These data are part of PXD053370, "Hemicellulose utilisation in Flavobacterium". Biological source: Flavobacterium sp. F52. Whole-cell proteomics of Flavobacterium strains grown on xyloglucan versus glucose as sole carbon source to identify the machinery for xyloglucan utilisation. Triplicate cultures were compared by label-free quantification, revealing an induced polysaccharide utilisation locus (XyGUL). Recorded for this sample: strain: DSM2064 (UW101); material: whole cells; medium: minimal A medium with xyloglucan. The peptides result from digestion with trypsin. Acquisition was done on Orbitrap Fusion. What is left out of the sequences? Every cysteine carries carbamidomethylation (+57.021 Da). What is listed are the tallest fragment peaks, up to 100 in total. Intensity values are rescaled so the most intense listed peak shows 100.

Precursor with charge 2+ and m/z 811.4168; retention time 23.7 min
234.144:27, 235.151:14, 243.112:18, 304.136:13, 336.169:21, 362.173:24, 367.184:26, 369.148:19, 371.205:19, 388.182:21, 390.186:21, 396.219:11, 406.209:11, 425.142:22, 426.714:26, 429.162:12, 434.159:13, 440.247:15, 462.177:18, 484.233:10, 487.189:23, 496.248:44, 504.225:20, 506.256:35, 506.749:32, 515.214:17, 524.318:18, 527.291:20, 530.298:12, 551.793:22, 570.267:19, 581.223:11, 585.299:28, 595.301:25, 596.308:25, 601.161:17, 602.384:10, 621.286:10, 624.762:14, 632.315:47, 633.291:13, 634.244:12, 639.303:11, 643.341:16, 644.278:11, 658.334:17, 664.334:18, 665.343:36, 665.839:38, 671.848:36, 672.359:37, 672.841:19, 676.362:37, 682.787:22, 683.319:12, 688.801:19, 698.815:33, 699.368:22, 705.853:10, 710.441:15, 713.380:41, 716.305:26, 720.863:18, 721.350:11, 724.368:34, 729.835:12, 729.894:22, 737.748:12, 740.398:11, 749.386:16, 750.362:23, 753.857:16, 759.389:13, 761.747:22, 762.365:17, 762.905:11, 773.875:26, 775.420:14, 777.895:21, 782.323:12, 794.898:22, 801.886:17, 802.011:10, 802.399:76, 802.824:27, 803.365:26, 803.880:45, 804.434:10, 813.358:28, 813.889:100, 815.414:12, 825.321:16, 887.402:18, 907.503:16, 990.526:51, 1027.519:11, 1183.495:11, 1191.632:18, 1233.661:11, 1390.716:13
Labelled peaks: y2 = 234.144 | b4-NH3 = 487.189 | y4 = 496.248 | b4 = 504.225 | y5 = 595.301 | b5 = 632.315 | y12-H2O++ = 671.848 | y12-NH3++ = 672.359 | y9 = 990.526 | b9 = 1027.519
Plausible peptides: {"FNQNKPNALVFDSK": 0.90}
Mods: none | Error: -4.3 ppm | Measured neutral mass: 1620.819 Da